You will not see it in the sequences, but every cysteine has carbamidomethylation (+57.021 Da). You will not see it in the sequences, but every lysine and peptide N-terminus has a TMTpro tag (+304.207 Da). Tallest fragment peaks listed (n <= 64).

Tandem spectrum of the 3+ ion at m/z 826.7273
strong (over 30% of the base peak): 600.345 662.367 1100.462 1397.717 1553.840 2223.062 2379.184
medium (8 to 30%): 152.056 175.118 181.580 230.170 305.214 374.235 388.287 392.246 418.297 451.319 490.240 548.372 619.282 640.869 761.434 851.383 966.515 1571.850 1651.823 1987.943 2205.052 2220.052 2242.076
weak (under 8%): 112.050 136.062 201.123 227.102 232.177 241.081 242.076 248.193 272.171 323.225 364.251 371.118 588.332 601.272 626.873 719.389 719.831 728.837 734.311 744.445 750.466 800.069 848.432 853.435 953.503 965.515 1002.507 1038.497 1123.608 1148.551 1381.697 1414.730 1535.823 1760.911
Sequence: SPTEEKPAS[+79.9663]EDEWER
Assignment confidence: probable, 90%
Alternative assignments: none in contention
PTMs: phosphorylation on S9 | Elemental formula: C91[13C]14H163N22[15N]4O40P | Precursor error: -0.3 ppm | Backbone bonds with an ion: 8 of 14 | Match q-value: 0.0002 | Neutral mass: 2477.160 Da | Order not shown by the fragments: P2-E4, P7-E10, W13-E14
What each peak is:
- 175.118: y(1)
- 305.214: whole tag
- 364.251: a(1)
- 392.246: b(1)
- 490.240: y(3)
- 601.272: y(4)-H2O
- 619.282: y(4)
- 640.869: b(6)++
- 719.389: b(4)
- 734.311: y(5)
- 848.432: b(5)
- 1100.462: y(9)-H3PO4

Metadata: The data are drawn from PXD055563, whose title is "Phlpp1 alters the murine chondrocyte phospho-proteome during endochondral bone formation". Organism: Mus musculus. Recorded for this sample: material: chondrocytes; extract: phosphopeptide enriched (Fe-NTA); fraction: 10. The proteins underwent trypsin digestion. Tandem mass spectra were obtained on Orbitrap Fusion Lumos.